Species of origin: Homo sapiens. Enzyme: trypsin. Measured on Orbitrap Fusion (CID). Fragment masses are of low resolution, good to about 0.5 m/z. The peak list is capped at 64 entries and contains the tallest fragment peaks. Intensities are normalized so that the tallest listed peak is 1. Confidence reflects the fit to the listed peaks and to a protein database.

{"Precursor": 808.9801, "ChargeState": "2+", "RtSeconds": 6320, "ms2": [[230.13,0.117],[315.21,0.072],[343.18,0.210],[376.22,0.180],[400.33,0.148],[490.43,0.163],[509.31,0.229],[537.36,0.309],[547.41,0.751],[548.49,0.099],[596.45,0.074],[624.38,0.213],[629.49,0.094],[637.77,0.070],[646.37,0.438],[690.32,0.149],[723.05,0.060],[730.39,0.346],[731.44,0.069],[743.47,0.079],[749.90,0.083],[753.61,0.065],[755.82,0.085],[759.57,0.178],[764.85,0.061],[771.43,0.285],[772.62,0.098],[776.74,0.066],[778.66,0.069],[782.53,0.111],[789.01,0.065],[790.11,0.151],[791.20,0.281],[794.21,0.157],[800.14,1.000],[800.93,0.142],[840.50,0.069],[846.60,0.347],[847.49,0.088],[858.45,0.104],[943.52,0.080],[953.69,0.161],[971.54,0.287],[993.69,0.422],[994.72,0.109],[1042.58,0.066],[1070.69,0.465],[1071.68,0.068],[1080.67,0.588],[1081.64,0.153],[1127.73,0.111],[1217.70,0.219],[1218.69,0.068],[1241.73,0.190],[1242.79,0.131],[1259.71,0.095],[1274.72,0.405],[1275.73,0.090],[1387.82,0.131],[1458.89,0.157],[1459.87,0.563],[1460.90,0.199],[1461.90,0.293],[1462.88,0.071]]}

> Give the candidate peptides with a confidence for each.
[TMT6plex]-LGHSFSLVGNK[TMT6plex]
Confidence in the match: 0.99
Other contenders: none in contention

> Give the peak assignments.
- a1+, 315.21
- b1+, 343.18
- y1+, 376.22
- b2+, 400.33
- y2+, 490.43
- a3+, 509.31
- b3+, 537.36
- y3+, 547.41
- y3+ iso1, 548.49
- a4+, 596.45
- b4+, 624.38
- y10++, 637.77
- y4+, 646.37
- a5+, 743.47
- b5-H2O+, 753.61
- y5+, 759.57
- b5+, 771.43
- b5+ iso1, 772.62
- prec-H2O++, 800.14
- b6-H2O+, 840.50
- y6+, 846.60
- y6+ iso1, 847.49
- b6+, 858.45
- a7+, 943.52
- b7+, 971.54
- y7+, 993.69
- y7+ iso1, 994.72
- a8+, 1042.58
- b8+, 1070.69
- b8+ iso1, 1071.68
- y8+, 1080.67
- y8+ iso1, 1081.64
- b9+, 1127.73
- y9+, 1217.70
- y9+ iso1, 1218.69
- b10+, 1241.73
- b10+ iso1, 1242.79
- y10+, 1274.72
- y10+ iso1, 1275.73

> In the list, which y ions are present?
y1, y2, y3, y4, y5, y6, y7, y8, y9 and y10.

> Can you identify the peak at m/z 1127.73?
The annotation at m/z 1127.73 is b9+, which stands for the first 9 residues (LGHSFSLVG), charge 1+.